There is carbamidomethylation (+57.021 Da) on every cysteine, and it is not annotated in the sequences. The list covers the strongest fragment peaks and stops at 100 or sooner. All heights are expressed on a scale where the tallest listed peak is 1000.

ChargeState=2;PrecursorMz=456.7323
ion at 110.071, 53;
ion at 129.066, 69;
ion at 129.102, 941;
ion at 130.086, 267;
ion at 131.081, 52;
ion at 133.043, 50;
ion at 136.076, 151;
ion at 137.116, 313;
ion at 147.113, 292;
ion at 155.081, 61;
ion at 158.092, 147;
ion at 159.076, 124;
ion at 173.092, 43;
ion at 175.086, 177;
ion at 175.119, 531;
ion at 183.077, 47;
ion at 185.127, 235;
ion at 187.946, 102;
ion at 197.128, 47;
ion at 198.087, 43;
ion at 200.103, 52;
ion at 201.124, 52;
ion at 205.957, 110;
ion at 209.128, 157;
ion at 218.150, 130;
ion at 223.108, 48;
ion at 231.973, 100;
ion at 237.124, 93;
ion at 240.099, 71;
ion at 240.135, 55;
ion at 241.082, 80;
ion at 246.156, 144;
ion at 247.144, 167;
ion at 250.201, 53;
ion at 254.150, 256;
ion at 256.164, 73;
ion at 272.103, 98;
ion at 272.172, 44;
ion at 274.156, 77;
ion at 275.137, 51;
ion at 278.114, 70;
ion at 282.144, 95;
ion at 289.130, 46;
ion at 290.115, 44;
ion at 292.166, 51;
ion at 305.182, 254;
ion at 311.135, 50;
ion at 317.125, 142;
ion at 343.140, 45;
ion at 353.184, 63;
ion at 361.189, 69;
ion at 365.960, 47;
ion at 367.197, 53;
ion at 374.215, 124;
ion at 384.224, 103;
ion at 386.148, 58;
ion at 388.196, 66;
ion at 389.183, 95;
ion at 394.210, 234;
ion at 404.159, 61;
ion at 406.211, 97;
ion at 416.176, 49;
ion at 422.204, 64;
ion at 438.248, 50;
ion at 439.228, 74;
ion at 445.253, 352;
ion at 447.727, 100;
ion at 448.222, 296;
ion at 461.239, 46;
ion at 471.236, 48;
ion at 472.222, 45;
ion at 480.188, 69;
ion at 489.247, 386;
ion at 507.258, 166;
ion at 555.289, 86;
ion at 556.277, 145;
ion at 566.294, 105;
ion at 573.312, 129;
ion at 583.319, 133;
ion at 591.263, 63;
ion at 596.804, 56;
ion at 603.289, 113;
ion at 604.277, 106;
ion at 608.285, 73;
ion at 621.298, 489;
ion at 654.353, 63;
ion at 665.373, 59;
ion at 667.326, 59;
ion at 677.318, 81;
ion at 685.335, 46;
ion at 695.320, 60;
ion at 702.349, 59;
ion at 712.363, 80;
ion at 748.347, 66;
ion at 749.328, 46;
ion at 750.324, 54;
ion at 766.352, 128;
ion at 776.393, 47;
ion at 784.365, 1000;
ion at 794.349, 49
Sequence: KYNW(ox)SAK
Confidence in the match: probable, 90%
Monoisotopic mass: 911.4501 Da | Matched intensity: 46% | Backbone bonds with an ion: 6 of 6 | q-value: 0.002 | Source protein: Large ribosomal subunit protein eL37 (RPL37, P61927) | Protein positions: 46-52 | Taxon: Homo sapiens | Precursor neutral mass: 911.450 Da
Ion assignments: 129.102 = y1-H2O, 130.086 = y1-NH3, 136.076 = Imm-Y, 147.113 = y1, 201.124 = y2-NH3, 218.150 = y2, 274.156 = b2-H2O, 275.137 = b2-NH3, 292.166 = b2, 305.182 = y3, 386.148 = int. NW(ox)S-H2O, 388.196 = b3-H2O, 389.183 = b3-NH3, 404.159 = int. NW(ox)S, 406.211 = b3, 447.727 = precursor-H2O(2+), 448.222 = precursor-NH3(2+), 480.188 = int. YNW(ox), 489.247 = y4-H2O, 507.258 = y4, 591.263 = b4-NH3, 603.289 = y5-H2O, 604.277 = y5-NH3, 608.285 = b4, 621.298 = y5, 667.326 = a5, 695.320 = b5, 748.347 = b6-H2O, 749.328 = b6-NH3, 766.352 = b6, 784.365 = y6

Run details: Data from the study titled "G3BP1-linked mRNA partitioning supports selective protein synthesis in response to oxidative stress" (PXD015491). In terms of species, the sample is from Homo sapiens. Sample details: strain: PC-3; material: cells; extract: streptavidin pull-down of APEX-biotinylated proteins; silac mix: light empty-vector APEX control and heavy APEX-G3BP1. The protein sample was treated with trypsin for digestion. Fragmentation was carried out by HCD, with Orbitrap Fusion Lumos as the instrument.